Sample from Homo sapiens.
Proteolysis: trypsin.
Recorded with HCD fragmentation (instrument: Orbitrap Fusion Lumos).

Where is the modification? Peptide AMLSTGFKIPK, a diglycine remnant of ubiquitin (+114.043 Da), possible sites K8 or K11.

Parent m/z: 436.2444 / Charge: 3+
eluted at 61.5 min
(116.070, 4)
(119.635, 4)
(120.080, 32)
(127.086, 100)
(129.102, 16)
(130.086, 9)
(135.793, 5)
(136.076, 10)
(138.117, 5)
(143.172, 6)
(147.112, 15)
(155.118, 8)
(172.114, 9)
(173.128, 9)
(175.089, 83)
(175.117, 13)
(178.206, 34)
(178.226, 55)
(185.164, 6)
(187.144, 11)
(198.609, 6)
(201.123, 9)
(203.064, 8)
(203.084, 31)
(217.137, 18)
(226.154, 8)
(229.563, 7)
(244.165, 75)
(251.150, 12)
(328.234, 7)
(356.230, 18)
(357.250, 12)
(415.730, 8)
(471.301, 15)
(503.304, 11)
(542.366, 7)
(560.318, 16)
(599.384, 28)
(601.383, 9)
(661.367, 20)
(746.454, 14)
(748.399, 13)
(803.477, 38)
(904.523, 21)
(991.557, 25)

The peptide is AMLSTGFK(+114.04)IPK, with the modification on K8. Ion(s) y1 at 147.112, y2 at 244.165 and y3 at 357.250: match for K8, no match for K11.

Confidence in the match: confident
Explained peaks: 120.080 [imm. F], 129.102 [y1-H2O], 130.086 [y1-NH3], 147.112 [y1], 173.128 [internal-LS-CO], 175.089 [a2], 201.123 [internal-LS], 203.084 [b2], 226.154 [y2-H2O], 244.165 [y2], 328.234 [internal-K(+114.04)I-CO], 356.230 [internal-K(+114.04)I], 357.250 [y3], 560.318 [internal-GFK(+114.04)I], 599.384 [y4], 746.454 [y5], 803.477 [y6], 904.523 [y7], 991.557 [y8]